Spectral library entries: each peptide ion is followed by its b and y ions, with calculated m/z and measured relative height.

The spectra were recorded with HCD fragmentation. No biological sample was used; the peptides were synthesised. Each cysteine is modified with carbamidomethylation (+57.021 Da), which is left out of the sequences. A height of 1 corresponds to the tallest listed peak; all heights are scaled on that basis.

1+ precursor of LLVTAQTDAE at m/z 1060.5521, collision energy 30
219.0975 (0.24) y2+
227.1754 (1.00) b2+
326.2438 (0.33) b3+
427.2915 (0.31) b4+
435.1722 (0.24) y4+
498.3286 (0.33) b5+
563.2308 (0.23) y5+
626.3872 (0.20) b6+
727.4349 (0.12) b7+
842.4618 (0.11) b8+

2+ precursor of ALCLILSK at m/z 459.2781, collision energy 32
147.1128 (0.11) y1+
185.1284 (0.28) b2+
234.1448 (0.40) y2+
345.1591 (0.16) b3+
347.2289 (0.50) y3+
367.2175 (0.12) y6++
423.7595 (0.04) y7++
458.2432 (0.05) b4+
460.3130 (0.35) y4+
573.3970 (0.39) y5+
733.4277 (1.00) y6+
846.5117 (0.05) y7+

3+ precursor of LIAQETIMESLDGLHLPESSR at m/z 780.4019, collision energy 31
175.1190 (0.05) y1+
227.1754 (0.41) b2+
262.1510 (0.01) y2+
298.2125 (0.07) b3+
349.1830 (0.11) y3+
413.2143 (0.03) y7++
426.2711 (0.02) b4+
478.2256 (0.02) y4+
498.2671 (0.07) y9++
555.3137 (0.02) b5+
555.7805 (0.03) y10++
575.2784 (1.00) y5+
612.3226 (0.04) y11++
655.8386 (0.12) y12++
688.3624 (0.29) y6+
720.3599 (0.13) y13++
785.8801 (0.35) y14++
825.4213 (0.31) y7+
826.4216 (0.10) b15++
842.4222 (0.11) y15++
892.9460 (0.20) y16++
938.5054 (0.03) y8+
957.4673 (0.19) y17++
995.5269 (0.29) y9+
1021.4966 (0.05) y18++
1057.0151 (0.25) y19++
1110.5538 (0.19) y10+
1223.6378 (0.10) y11+
1310.6699 (0.15) y12+
1439.7125 (0.12) y13+
1570.7529 (0.14) y14+
1784.8848 (0.02) y16+

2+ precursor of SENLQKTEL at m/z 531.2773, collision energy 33
132.1019 (0.51) y1+
217.0819 (1.00) b2+
261.1445 (0.04) y2+
331.1248 (0.54) b3+
362.1922 (0.06) y3+
366.2185 (0.02) y6++
401.2087 (0.04) b7++
444.2089 (0.21) b4+
490.2871 (0.55) y4+
572.2675 (0.09) b5+
618.3457 (0.39) y5+
700.3624 (0.02) b6+
731.4298 (0.16) y6+
801.4101 (0.15) b7+
845.4727 (0.30) y7+
930.4527 (0.11) b8+

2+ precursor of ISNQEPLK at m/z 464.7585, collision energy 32
147.1128 (0.12) y1+
201.1234 (0.10) b2+
260.1969 (0.04) y2+
357.2496 (0.62) y3+
486.2922 (0.07) y4+
572.2675 (0.02) b5+
614.3508 (0.07) y5+
728.3937 (0.34) y6+
815.4258 (1.00) y7+

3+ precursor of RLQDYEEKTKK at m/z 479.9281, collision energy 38
147.1128 (0.20) y1+
270.1924 (0.14) b2+
275.2078 (0.13) y2+
376.2554 (0.13) y3+
398.2510 (0.14) b3+
504.3504 (0.08) y4+
513.2780 (1.00) b4+
633.3930 (0.11) y5+
676.3413 (0.17) b5+
805.3839 (0.15) b6+
934.4265 (0.08) b7+
1062.5215 (0.07) b8+

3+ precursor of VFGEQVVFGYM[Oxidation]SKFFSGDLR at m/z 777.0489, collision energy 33
175.1190 (0.14) y1+
247.1441 (0.34) b2+
288.2030 (1.00) y2+
304.1656 (0.22) b3+
403.2299 (0.04) y3+
433.2082 (0.07) b4+
460.2514 (0.06) y4+
485.2613 (0.05) y8++
547.2834 (0.13) y5+
561.2667 (0.14) b5+
602.2950 (0.04) y10++
660.3351 (0.12) b6+
683.8267 (0.05) y11++
694.3519 (0.21) y6+
712.3373 (0.20) y12++
744.8632 (0.04) b13++
759.4036 (0.01) b7+
785.8716 (0.34) y13++
818.3974 (0.01) b14++
835.4058 (0.34) y14++
841.4203 (0.35) y7+
884.9400 (0.15) y15++
948.9693 (0.06) y16++
969.5153 (0.11) y8+
1013.4906 (0.02) y17++
1042.0013 (0.15) y18++
1056.5472 (0.19) y9+
1115.5355 (0.05) y19++
1203.5826 (0.06) y10+
1366.6460 (0.02) y11+
1423.6675 (0.10) y12+
1570.7358 (0.07) y13+

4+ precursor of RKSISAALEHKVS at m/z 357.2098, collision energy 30
106.0499 (0.83) y1+
143.1053 (0.12) b2++
186.6213 (0.38) b3++
205.1183 (0.14) y2+
235.6397 (0.42) y4++
243.1634 (0.21) b4++
285.2033 (1.00) b2+
300.1610 (0.10) y5++
322.1979 (0.31) b6++
333.2133 (0.69) y3+
356.7030 (0.43) y6++
357.7165 (0.49) b7++
372.2354 (0.85) b3+
392.2216 (0.75) y7++
407.9069 (0.17) b11+++
414.2585 (0.12) b8++
427.7402 (0.59) y8++
440.9297 (0.08) b12+++
470.2722 (0.91) y4+
471.2562 (0.65) y9++
485.3195 (0.26) b4+
547.3093 (0.09) b10++
572.3515 (0.18) b5+
599.3148 (0.49) y5+
611.3568 (0.05) b11++
643.3886 (0.33) b6+
712.3988 (0.30) y6+
714.4257 (0.60) b7+
783.4359 (0.39) y7+
854.4730 (0.08) y8+
956.5524 (0.14) b9+